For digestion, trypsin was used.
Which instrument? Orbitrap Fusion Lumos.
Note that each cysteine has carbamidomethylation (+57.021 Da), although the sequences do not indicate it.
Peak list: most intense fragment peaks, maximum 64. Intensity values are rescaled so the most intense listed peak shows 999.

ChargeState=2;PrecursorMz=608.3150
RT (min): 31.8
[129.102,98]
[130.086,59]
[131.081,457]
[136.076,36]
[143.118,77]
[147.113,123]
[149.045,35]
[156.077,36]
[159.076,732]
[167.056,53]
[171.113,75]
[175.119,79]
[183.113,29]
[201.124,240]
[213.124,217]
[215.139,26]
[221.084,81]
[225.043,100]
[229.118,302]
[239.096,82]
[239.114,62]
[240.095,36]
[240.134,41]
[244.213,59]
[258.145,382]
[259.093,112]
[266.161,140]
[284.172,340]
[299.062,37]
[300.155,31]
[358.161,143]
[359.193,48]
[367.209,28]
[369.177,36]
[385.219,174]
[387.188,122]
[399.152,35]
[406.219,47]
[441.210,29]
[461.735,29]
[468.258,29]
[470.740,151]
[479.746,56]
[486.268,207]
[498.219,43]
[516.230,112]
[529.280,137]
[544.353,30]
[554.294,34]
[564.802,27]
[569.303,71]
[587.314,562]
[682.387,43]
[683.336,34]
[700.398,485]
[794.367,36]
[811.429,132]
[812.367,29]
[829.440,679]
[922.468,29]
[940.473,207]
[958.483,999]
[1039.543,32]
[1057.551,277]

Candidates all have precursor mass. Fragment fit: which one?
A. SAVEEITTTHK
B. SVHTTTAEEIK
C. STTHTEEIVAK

A, which is SAVEEITTTHK.

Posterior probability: 99%
Peak assignments: {"y1": 147.113, "y2": 284.172, "y3": 385.219, "y4": 486.268, "y5": 587.314, "y6": 700.398, "y7": 829.440, "y8": 958.483, "y8++": 479.746, "y9": 1057.551, "y9++": 529.280, "y10++": 564.802, "b2": 159.076, "b3": 258.145, "b4": 387.188, "b5": 516.230, "y1-H2O": 129.102, "y1-NH3": 130.086, "y2-H2O": 266.161, "y3-H2O": 367.209, "y4-H2O": 468.258, "y5-H2O": 569.303, "y6-H2O": 682.387, "y7-H2O": 811.429, "y7-H2O++": 406.219, "y8-H2O": 940.473, "y8-H2O++": 470.740, "y9-H2O": 1039.543, "b3-H2O": 240.134, "b4-H2O": 369.177, "b5-H2O": 498.219, "a2": 131.081, "a4": 359.193, "int AV-CO": 143.118, "int AV": 171.113, "int VE-CO": 201.124, "int IT": 215.139, "int VE": 229.118, "int TH": 239.114, "int EE": 259.093, "int AVE": 300.155, "int VEE": 358.161, "int TTTH": 441.210}